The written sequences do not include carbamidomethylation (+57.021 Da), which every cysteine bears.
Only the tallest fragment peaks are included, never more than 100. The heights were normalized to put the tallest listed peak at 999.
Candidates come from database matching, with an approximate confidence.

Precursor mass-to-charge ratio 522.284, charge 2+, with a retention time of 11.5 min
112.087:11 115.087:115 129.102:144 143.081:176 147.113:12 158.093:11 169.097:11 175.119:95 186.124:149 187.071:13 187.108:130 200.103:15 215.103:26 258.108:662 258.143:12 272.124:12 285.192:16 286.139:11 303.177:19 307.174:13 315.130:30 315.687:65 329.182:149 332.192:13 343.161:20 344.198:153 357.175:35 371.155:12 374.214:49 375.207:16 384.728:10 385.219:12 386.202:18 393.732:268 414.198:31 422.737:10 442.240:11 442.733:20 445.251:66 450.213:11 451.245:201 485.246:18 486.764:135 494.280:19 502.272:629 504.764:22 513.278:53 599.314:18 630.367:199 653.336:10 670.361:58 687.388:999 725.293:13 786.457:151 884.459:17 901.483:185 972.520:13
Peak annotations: y1 +R (175.119), y2 +Q (303.177), y3 +A (374.214), y4 +A (445.251), y5 +G (502.272), y6 +K (630.367), y6 2+ (315.687), y7 +G (687.388), y7 2+ (344.198), y8 +V (786.457), y8 2+ (393.732), y9 +D (901.483), y9 2+ (451.245), y10 +A (972.520), y10 2+ (486.764), b2 +AA (143.081), b3 +D (258.108), b4 +V (357.175), b5 +G (414.198), b7 +KG (599.314), y1-NH3 (158.093), y5-NH3 (485.246), y6-NH3 2+ (307.174), y8-NH3 2+ (385.219), y9-NH3 (884.459), y9-H2O 2+ (442.240), y9-NH3 2+ (442.733), a2 (115.087), a4 (329.182), a5 (386.202), prec-H2O 2+ (513.278), internal-GK (186.124), internal-AD (187.071), internal-DV-CO (187.108), internal-AQ (200.103), internal-DV (215.103), internal-DVG (272.124), internal-VGK (285.192), internal-ADV (286.139), internal-ADVG (343.161), immonium R-NH3 (112.087)
Leading candidate: AADVGKGAAQR
Est. probability: 99%
Cleavages seen: 10 of 10
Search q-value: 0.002
Peptide ends: one end was not made by the enzyme
Residues whose order the peaks leave open: none

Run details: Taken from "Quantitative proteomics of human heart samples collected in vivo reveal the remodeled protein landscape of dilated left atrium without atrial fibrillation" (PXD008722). The biological material was derived from Homo sapiens. Sample conditions: material: right atrium biopsy; clinical group: mitral valve regurgitation; fraction: 1. The peptides result from digestion with trypsin. The instrument in this experiment was Q Exactive; ions were fragmented by HCD.